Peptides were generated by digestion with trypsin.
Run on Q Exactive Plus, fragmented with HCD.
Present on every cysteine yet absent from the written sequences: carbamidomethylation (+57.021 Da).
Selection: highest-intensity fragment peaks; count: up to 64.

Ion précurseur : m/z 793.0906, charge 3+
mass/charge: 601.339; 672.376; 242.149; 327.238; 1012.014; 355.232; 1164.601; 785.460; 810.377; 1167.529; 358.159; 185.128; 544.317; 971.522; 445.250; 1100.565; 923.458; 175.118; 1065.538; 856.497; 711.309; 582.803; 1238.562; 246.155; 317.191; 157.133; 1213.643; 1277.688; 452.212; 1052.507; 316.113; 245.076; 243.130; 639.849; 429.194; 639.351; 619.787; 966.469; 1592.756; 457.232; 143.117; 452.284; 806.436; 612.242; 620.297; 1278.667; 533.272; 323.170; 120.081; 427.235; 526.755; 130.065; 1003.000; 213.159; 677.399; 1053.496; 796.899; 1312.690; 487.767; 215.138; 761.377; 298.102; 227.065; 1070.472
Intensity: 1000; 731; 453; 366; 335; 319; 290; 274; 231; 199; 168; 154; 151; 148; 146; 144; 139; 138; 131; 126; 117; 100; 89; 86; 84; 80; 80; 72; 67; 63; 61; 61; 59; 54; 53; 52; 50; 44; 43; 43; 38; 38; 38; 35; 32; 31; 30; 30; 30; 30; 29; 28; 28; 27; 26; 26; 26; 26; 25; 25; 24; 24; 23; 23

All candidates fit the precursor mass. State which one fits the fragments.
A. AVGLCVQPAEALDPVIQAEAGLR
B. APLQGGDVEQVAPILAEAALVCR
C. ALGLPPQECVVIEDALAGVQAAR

Option: C; peptide: ALGLPPQECVVIEDALAGVQAAR. A count of matched b and y ions gives 1 for A, 1 for B and 23 for C.

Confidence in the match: 0.99
Assigned peaks:
157.133	a2
175.118	y1
185.128	b2
213.159	int. VI
227.065	int. ED-H2O
242.149	b3
245.076	int. ED
246.155	y2
298.102	int. EDA-H2O
316.113	int. EDA
317.191	y3
323.170	int. PPQ
327.238	a4
355.232	b4
358.159	int. IED
429.194	int. IEDA
445.250	y4
452.212	int. PPQE
452.284	b5
544.317	y5
601.339	y6
612.242	int. PPQEC
672.376	y7
677.399	b7
711.309	int. PPQECV
785.460	y8
806.436	b8
856.497	y9
966.469	b9
971.522	y10
1003.000	y19-H2O^2
1012.014	y19^2
1065.538	b10
1100.565	y11
1164.601	b11
1213.643	y12
1277.688	b12